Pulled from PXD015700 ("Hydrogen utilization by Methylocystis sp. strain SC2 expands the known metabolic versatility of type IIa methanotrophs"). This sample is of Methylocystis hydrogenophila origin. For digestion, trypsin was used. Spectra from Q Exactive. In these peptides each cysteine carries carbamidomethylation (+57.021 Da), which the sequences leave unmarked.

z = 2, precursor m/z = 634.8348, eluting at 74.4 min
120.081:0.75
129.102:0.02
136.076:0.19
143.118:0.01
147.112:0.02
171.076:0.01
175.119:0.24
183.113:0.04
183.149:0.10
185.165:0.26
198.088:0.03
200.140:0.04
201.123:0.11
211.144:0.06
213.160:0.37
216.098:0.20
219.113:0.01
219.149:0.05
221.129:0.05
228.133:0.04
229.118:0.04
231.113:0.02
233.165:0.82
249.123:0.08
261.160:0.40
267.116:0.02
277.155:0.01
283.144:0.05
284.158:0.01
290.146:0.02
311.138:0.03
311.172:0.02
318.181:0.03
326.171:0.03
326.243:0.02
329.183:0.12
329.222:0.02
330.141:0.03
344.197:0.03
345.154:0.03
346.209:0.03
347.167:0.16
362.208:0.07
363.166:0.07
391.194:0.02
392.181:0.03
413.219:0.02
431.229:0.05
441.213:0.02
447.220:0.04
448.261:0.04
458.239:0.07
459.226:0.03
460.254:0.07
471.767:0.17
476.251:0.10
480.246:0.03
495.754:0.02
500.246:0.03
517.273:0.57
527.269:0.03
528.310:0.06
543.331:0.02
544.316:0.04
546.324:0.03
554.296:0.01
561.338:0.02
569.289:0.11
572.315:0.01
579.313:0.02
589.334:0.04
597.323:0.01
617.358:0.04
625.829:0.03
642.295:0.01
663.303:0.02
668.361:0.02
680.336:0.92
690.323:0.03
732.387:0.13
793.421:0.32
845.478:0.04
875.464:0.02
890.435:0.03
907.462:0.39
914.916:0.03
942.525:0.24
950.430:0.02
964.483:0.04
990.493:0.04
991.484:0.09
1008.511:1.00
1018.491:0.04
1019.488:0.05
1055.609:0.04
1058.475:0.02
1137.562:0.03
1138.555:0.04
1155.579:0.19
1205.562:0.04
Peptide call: IFTNLYGLGDR (confidence 0.75); or IFTNLYGIGDR (confidence 0.20)
Leucine and isoleucine cannot be told apart here.
Neutral mass: 1267.655 Da
Ion assignments under the best match: 120.081 -> F immonium, 136.076 -> Y immonium, 175.119 -> y_1, 198.088 -> int TN-H2O, 200.140 -> int NL-CO, 216.098 -> int TN, 221.129 -> int FT-CO, 228.133 -> int NL, 231.113 -> int FT-H2O, 233.165 -> a_2, 249.123 -> int FT, 261.160 -> b_2, 277.155 -> int LY, 290.146 -> y_2, 311.172 -> int TNL-H2O, 329.183 -> int TNL, 330.141 -> y_3-NH3, 344.197 -> b_3-H2O, 345.154 -> int FTN-H2O, 347.167 -> y_3, 362.208 -> b_3, 363.166 -> int FTN, 458.239 -> b_4-H2O, 459.226 -> b_4-NH3, 460.254 -> y_4, 476.251 -> b_4, 495.754 -> y_9-H2O²⁺, 500.246 -> y_5-NH3, 517.273 -> y_5, 561.338 -> a_5, 569.289 -> y_10-H2O²⁺, 589.334 -> b_5, 625.829 -> precursor-H2O²⁺, 663.303 -> y_6-NH3, 680.336 -> y_6, 793.421 -> y_7, 890.435 -> y_8-NH3, 907.462 -> y_8, 990.493 -> y_9-H2O, 991.484 -> y_9-NH3, 1008.511 -> y_9, 1137.562 -> y_10-H2O, 1138.555 -> y_10-NH3, 1155.579 -> y_10